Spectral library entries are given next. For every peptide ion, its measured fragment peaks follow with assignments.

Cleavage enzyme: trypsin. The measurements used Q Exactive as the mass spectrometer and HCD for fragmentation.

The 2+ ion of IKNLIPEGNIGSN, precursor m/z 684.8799
	[110.072,34]
	[120.082,25]
	[129.103,48]
	[133.061,74] [y1]
	[167.056,24]
	[187.108,71]
	[199.108,15]
	[200.140,21]
	[220.093,29] [y2]
	[225.044,25]
	[227.103,34]
	[228.135,42]
	[239.096,23]
	[242.186,19] [b2]
	[261.974,46]
	[285.011,19]
	[299.061,16]
	[341.220,43] [internal-NLI]
	[355.070,24]
	[356.231,15] [b3]
	[359.030,82]
	[381.141,15]
	[384.227,18]
	[387.870,55]
	[398.168,34] [internal-PEGN]
	[429.093,19]
	[452.288,26] [b4-NH3]
	[469.316,45] [b4]
	[480.285,21]
	[483.261,17]
	[497.309,17]
	[511.251,40] [internal-PEGNI]
	[551.247,31]
	[582.402,34] [b5]
	[656.393,100]
	[666.376,19]
	[739.520,20]
	[739.634,18]
	[769.339,16]
	[787.355,28] [y8]
Confidence in the match: almost certain, 99%